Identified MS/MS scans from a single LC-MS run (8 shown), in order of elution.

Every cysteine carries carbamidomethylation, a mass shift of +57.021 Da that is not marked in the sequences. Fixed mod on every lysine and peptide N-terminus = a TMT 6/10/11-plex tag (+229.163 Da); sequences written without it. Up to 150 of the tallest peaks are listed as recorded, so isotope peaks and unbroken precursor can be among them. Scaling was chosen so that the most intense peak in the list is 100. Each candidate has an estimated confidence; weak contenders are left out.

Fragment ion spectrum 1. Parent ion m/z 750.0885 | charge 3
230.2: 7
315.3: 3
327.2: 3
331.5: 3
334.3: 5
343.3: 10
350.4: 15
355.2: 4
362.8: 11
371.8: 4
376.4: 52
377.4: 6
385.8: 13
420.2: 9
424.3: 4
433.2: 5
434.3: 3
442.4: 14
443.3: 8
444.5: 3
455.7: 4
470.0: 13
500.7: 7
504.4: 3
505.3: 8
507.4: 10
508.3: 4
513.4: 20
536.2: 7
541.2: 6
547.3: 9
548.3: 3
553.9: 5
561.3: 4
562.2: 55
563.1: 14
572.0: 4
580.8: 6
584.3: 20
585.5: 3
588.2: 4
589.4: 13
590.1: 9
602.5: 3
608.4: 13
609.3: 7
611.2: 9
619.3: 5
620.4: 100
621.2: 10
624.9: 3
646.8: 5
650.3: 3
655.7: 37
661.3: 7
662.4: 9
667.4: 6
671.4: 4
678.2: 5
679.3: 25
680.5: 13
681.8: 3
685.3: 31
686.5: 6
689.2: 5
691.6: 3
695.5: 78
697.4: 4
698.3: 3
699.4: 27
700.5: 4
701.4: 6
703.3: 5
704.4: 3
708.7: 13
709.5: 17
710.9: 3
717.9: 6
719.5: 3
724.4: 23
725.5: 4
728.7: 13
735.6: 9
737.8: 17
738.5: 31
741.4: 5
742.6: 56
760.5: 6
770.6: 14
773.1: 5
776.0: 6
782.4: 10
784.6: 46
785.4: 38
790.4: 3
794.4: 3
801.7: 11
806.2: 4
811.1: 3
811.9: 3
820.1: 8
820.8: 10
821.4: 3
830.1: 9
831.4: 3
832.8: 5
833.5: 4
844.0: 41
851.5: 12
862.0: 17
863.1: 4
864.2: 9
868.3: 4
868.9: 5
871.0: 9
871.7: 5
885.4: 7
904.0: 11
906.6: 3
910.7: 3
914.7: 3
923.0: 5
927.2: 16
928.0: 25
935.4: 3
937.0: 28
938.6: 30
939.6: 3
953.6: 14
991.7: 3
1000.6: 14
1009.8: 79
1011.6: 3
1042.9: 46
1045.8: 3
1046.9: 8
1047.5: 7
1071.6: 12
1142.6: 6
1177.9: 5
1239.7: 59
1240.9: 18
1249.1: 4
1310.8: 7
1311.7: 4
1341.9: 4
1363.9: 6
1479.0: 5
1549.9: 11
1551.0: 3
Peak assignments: 376.4: y_1, 562.2: y_2, 699.4: y_3, 350.4: y_3++, 770.6: y_4, 385.8: y_4++, 885.4: y_5, 1000.6: y_6, 1071.6: y_7, 1142.6: y_8, 1239.7: y_9, 620.4: y_9++, 1310.8: y_10, 655.7: y_10++, 782.4: y_13++, 904.0: y_16++, 953.6: y_17++, 343.3: b_1, 442.4: b_2, 513.4: b_3, 584.3: b_4, 685.3: b_5, 742.6: b_6, 938.6: b_8, 1009.8: b_9, 589.4: b_11++, 1363.9: b_13, 1549.9: b_15, 844.0: b_16++, 937.0: b_17++, 424.3: b_2-H2O, 724.4: b_6-H2O, 928.0: b_17-H2O++, 315.3: a_1, 377.4: y_1 M+1, 563.1: y_2 M+1, 585.5: b_4 M+1, 686.5: b_5 M+1, 700.5: y_3 M+1, 725.5: b_6-H2O M+1, 939.6: b_8 M+1, 1240.9: y_9 M+1, 1311.7: y_10 M+1, 1551.0: b_15 M+1
Matches:
  LVAATGPVAPAADDAHWK, high
PTMs: only the fixed ones
Bond coverage: 16 of 17
Termini: one end was not made by the enzyme

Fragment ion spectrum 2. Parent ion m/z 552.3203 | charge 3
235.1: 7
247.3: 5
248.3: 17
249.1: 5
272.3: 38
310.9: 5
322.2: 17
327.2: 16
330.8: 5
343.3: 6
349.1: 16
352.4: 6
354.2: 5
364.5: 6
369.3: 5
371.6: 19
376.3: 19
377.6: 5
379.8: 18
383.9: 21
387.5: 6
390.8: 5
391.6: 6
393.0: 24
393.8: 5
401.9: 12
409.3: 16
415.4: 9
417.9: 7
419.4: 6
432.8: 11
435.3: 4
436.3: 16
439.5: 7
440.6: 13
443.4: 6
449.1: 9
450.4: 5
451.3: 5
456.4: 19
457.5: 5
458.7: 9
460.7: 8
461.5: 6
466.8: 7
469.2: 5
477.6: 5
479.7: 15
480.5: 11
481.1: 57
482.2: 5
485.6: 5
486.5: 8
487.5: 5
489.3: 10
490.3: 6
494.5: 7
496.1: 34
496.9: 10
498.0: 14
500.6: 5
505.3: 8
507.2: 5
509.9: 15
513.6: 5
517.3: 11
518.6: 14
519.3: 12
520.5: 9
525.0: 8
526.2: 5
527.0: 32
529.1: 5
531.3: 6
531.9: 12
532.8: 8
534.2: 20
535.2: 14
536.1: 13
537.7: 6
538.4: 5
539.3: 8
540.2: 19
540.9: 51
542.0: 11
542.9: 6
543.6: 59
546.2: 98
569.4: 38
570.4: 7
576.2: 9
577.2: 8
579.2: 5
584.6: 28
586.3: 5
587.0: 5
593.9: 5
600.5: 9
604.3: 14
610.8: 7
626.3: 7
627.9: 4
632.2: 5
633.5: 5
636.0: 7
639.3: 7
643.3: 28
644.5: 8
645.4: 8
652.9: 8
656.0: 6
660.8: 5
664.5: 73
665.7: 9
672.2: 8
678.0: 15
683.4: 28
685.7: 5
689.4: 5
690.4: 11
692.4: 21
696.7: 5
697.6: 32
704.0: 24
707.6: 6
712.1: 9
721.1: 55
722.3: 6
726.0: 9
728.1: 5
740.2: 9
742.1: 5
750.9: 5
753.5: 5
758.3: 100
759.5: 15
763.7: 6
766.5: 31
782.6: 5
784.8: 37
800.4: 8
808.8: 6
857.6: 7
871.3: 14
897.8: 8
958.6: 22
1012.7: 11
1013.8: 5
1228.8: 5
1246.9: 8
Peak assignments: 272.3: y_2, 409.3: y_3, 496.1: y_4, 643.3: y_5, 322.2: y_5++, 758.3: y_6, 379.8: y_6++, 871.3: y_7, 436.3: y_7++, 958.6: y_8, 479.7: y_8++, 543.6: y_9++, 600.5: y_10++, 343.3: b_1, 456.4: b_2, 569.4: b_3, 697.6: b_4, 784.8: b_5, 1012.7: b_7, 1246.9: b_9, 692.4: b_10++, 766.5: b_5-H2O, 440.6: b_6-H2O++, 498.0: b_7-H2O++, 457.5: b_2 M+1, 570.4: b_3 M+1, 644.5: y_5 M+1, 759.5: y_6 M+1, 1013.8: b_7 M+1
Matches:
  LILQSLDFSHPR, high
PTMs: only the fixed ones
Bond coverage: 10 of 11

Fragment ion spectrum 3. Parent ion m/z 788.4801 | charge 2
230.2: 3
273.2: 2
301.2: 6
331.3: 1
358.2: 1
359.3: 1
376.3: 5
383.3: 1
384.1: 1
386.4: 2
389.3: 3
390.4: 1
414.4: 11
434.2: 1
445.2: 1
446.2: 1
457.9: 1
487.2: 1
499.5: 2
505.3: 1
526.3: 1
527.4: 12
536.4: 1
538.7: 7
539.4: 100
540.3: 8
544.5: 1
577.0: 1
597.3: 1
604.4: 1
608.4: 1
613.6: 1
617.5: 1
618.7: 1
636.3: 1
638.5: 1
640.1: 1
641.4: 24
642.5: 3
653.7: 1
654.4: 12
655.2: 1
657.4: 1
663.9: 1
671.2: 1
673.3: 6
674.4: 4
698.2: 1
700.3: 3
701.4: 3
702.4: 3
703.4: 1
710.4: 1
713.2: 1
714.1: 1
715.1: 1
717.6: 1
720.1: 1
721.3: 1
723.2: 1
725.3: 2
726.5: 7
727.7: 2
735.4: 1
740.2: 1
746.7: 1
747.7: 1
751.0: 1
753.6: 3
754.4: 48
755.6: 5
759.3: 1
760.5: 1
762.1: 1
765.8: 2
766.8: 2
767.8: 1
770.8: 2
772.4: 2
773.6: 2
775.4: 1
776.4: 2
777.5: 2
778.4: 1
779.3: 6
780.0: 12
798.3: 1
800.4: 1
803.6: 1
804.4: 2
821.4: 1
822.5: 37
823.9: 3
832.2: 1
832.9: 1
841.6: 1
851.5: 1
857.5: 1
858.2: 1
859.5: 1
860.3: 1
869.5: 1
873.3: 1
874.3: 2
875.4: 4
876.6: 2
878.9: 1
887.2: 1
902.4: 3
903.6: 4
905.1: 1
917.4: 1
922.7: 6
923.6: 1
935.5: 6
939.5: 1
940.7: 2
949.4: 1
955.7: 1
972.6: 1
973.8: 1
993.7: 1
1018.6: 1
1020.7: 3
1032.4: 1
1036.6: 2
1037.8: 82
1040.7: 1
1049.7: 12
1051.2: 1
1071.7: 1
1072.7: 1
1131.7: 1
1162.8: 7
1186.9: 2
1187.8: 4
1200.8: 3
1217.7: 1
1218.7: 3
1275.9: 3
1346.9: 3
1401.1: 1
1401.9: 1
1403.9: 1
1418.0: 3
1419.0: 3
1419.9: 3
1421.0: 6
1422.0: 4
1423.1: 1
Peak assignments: 376.3: y_1, 539.4: y_2, 654.4: y_3, 725.3: y_4, 822.5: y_5, 935.5: y_6, 1049.7: y_7, 1162.8: y_8, 1275.9: y_9, 301.2: b_1, 414.4: b_2, 527.4: b_3, 641.4: b_4, 754.4: b_5, 922.7: b_7, 1037.8: b_8, 1200.8: b_9, 1020.7: b_8-NH3, 386.4: a_2, 726.5: a_5, 540.3: y_2 M+1, 642.5: b_4 M+1, 655.2: y_3 M+1, 755.6: b_5 M+1, 923.6: b_7 M+1
Matches:
  ALLNLPAN[Deamidated]YK, high
PTMs: deamidation on N8
Bond coverage: 9 of 9

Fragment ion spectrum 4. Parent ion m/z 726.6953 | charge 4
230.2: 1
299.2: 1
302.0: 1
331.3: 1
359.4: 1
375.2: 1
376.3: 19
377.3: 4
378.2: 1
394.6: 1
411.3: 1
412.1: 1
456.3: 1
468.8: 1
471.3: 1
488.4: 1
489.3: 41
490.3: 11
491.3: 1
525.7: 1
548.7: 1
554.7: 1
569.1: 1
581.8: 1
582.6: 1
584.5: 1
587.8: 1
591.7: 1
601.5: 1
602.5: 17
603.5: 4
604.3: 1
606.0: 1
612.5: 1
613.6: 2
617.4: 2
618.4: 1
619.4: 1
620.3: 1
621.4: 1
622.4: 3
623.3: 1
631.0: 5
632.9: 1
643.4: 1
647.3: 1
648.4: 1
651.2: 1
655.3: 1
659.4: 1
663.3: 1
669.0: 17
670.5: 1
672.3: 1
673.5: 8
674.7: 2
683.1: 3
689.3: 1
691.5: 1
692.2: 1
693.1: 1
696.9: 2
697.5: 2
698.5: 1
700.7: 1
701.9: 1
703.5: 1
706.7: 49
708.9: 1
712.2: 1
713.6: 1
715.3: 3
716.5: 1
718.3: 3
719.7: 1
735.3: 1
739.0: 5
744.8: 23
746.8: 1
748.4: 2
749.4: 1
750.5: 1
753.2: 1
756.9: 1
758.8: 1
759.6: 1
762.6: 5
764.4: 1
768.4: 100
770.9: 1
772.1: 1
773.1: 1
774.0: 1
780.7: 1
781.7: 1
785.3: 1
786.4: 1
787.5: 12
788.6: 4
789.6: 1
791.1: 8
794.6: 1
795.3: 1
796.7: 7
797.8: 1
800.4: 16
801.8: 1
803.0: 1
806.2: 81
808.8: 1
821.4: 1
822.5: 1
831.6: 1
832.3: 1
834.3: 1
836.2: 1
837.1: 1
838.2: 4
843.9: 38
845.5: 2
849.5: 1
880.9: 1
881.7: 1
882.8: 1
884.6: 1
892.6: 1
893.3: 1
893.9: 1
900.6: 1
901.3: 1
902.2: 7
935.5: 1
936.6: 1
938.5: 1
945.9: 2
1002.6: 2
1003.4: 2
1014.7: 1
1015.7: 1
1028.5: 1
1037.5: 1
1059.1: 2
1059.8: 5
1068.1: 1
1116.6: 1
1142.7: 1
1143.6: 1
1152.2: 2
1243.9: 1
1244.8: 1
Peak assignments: 376.3: y_1, 489.3: y_2, 602.5: y_3, 673.5: y_4, 787.5: y_5, 806.2: y_13++, 683.1: b_8++, 945.9: b_13++, 669.0: b_14+++, 744.8: b_16+++, 768.4: b_17+++, 843.9: b_19+++, 706.7: b_15+++ or b_4, 377.3: y_1 M+1, 490.3: y_2 M+1, 603.5: y_3 M+1, 674.7: y_4 M+1, 788.6: y_5 M+1
Matches:
  LILHDDKAPISVENINAILK, high
PTMs: only the fixed ones
Bond coverage: 9 of 19
Termini: one end was not made by the enzyme

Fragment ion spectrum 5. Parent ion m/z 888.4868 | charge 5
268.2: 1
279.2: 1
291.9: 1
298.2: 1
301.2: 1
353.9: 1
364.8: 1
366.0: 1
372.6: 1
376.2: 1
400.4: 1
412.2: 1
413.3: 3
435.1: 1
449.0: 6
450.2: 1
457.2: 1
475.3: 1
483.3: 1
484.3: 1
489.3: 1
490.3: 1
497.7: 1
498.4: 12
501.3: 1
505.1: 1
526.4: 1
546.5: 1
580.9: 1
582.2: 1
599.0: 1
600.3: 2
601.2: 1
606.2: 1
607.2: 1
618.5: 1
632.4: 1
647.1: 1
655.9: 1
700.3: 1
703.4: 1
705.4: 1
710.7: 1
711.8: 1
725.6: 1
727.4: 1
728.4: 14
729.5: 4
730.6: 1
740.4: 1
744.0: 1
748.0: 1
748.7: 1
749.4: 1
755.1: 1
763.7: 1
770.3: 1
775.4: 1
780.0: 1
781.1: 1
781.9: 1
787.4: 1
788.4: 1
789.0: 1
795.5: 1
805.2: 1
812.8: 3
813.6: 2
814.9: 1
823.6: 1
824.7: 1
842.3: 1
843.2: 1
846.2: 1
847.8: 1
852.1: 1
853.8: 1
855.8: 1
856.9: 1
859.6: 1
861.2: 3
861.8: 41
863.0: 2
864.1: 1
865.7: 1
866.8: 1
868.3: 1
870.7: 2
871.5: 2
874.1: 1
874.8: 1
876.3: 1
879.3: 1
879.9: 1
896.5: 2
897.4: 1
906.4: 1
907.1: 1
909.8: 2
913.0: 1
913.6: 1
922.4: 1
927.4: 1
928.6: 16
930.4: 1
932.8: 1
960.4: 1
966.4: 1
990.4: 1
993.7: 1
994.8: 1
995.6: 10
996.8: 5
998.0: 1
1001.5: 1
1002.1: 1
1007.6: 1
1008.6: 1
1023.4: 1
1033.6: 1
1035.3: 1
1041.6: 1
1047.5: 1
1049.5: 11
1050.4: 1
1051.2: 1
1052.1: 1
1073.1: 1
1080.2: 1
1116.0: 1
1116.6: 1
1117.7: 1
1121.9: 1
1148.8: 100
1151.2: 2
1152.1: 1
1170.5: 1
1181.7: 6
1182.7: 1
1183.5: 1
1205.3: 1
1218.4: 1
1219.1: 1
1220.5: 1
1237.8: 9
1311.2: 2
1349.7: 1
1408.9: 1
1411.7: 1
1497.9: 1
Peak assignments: 870.7: y_12++, 812.8: y_18+++, 1311.2: y_20++, 1049.5: y_23+++, 1237.8: y_29+++, 600.3: b_4, 728.4: b_5, 413.3: b_6++, 449.0: b_7++, 995.6: b_8, 498.4: b_8++, 601.2: b_4 M+1, 729.5: b_5 M+1, 996.8: b_8 M+1
Matches:
  AVTVQPAVPEAPAKPSPPPQYIPMEMEDPWHIVK at M+1, fairly high
PTMs: only the fixed ones
Bond coverage: 9 of 33

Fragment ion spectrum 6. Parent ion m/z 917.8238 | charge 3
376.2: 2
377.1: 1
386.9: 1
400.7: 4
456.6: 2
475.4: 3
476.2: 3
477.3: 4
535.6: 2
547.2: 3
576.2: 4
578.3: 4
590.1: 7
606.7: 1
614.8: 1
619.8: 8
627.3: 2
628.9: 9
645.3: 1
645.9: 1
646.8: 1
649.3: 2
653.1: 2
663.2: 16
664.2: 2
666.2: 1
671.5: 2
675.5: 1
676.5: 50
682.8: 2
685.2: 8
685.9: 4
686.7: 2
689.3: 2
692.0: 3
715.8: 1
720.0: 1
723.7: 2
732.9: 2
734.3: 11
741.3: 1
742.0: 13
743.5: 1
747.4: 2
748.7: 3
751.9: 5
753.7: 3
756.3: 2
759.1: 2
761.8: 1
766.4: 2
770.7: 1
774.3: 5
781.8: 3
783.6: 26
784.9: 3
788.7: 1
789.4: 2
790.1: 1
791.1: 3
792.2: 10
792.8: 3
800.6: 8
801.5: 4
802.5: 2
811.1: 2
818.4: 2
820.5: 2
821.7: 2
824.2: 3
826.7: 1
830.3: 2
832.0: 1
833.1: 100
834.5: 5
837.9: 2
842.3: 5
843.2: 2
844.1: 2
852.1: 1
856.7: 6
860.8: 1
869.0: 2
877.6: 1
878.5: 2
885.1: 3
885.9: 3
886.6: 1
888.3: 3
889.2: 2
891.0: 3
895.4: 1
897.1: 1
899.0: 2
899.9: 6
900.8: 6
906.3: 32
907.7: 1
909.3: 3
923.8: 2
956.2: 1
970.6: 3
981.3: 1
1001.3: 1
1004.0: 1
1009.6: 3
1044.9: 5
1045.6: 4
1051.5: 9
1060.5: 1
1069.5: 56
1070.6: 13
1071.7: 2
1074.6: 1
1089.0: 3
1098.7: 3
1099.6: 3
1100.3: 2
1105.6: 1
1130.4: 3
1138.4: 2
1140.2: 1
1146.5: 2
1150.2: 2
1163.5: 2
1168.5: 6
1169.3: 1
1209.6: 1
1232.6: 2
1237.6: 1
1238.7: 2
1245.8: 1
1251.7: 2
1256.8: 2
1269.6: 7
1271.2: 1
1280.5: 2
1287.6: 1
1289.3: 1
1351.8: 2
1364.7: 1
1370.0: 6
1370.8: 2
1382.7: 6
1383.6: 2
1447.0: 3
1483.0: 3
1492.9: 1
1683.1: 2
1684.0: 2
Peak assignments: 475.4: y_4, 576.2: y_5, 663.2: y_6, 734.3: y_7, 906.3: y_9, 1069.5: y_10, 1168.5: y_11, 1269.6: y_12, 1382.7: y_13, 692.0: y_13++, 476.2: b_2, 800.6: b_5, 970.6: b_7, 1098.7: b_8, 628.9: b_10++, 1370.0: b_11, 1483.0: b_12, 742.0: b_12++, 1009.6: b_17++, 774.3: y_8-NH3, 888.3: y_9-H2O, 1051.5: y_10-H2O, 833.1: b_14-H2O++, 783.6: b_13-H2O++ or b_5-NH3, 664.2: y_6 M+1, 801.5: b_5 M+1, 889.2: y_9-H2O M+1, 1070.6: y_10 M+1, 1099.6: b_8 M+1, 1169.3: y_11 M+1, 1383.6: y_13 M+1
Matches:
  FVNPLLGQGTILTVYN[Deamidated]GASTNDAR, high
PTMs: deamidation on N16
Bond coverage: 14 of 23

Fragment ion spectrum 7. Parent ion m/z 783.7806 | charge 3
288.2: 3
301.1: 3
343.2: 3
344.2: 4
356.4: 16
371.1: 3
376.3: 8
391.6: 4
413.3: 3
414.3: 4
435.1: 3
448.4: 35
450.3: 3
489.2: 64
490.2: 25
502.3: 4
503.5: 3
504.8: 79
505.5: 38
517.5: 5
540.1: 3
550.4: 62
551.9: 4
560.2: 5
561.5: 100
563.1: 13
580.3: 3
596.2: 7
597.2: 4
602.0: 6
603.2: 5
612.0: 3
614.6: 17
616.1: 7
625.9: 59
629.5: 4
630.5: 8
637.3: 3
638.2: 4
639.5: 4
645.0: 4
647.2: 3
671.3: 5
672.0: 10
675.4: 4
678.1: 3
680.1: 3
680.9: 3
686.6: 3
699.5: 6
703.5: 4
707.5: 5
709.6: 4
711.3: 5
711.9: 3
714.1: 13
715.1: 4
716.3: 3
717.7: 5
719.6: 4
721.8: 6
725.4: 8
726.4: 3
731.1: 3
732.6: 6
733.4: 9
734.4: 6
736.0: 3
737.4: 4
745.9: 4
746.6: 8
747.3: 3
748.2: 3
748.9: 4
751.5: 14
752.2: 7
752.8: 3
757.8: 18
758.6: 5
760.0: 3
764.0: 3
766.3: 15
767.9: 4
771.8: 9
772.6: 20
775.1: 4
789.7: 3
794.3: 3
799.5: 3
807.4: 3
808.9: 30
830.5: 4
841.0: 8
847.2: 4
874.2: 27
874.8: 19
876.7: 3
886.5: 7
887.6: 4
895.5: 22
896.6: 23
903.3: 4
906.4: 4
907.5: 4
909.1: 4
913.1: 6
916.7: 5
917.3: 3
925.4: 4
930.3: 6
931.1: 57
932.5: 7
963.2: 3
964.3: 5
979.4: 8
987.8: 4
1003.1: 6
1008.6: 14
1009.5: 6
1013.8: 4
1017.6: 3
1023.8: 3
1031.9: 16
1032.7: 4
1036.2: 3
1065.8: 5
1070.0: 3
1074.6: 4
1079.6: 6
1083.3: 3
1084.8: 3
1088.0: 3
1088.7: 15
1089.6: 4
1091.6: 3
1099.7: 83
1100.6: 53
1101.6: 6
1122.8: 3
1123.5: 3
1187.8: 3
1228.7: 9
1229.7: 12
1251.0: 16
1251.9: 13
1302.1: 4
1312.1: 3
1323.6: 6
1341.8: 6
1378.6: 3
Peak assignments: 288.2: y_2, 630.5: y_5, 758.6: y_6, 1099.7: y_9, 550.4: y_9++, 1228.7: y_10, 1341.8: y_11, 414.3: b_2, 614.6: b_4, 356.4: b_5++, 895.5: b_7, 448.4: b_7++, 1008.6: b_8, 561.5: b_9++, 1251.0: b_10, 625.9: b_10++, 1031.9: b_17++, 1009.5: b_8 M+1, 1100.6: y_9 M+1, 1251.9: b_10 M+1
Matches:
  AISLPALLLEPDEQNDLLR, high
PTMs: only the fixed ones
Bond coverage: 10 of 18
Termini: one end was not made by the enzyme

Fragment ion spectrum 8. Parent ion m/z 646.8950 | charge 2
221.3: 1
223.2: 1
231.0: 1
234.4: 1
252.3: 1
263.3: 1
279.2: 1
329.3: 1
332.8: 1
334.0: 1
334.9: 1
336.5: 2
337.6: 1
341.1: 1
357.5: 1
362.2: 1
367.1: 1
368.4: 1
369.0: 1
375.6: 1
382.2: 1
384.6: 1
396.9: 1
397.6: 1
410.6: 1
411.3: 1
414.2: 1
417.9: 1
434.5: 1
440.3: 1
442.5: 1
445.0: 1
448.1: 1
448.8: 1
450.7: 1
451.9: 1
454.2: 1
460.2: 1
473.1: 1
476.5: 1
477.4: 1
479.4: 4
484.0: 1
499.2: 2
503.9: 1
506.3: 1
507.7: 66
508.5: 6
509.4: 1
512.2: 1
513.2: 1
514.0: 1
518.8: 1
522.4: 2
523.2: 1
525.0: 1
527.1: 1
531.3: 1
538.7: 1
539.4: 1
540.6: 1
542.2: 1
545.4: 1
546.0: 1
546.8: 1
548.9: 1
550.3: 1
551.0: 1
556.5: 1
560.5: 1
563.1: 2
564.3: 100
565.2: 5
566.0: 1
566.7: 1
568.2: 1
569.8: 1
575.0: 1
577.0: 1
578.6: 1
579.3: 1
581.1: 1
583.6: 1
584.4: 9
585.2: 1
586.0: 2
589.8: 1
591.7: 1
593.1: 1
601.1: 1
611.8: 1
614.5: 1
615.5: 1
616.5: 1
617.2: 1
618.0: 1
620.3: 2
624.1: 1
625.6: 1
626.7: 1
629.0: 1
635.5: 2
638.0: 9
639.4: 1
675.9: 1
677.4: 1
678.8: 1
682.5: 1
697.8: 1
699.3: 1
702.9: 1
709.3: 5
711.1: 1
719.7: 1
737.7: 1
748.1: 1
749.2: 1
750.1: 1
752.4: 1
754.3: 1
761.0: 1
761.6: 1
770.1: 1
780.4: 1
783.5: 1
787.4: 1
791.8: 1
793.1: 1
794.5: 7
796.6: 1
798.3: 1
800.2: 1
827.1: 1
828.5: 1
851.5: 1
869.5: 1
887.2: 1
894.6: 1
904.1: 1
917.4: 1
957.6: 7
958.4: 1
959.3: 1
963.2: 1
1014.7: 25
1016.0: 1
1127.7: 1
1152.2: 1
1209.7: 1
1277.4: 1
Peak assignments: 499.2: y_4, 709.3: y_6, 584.4: b_4, 794.5: b_6, 957.6: b_7, 1014.7: b_8, 638.0: parent-H2O++, 958.4: b_7 M+1
Matches:
  VIAAPLYGLF, high
PTMs: only the fixed ones
Bond coverage: 4 of 9
Termini: one end was not made by the enzyme

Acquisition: Biological source: Paratrimastix pyriformis. Recorded for this sample: material: cells; tmt channels: differential centrifugation subcellular fractions (LOPIT). Digestion was done with trypsin. Spectra were acquired by CID fragmentation; the instrument was Orbitrap Fusion. Fragment tolerance: 0.5 m/z.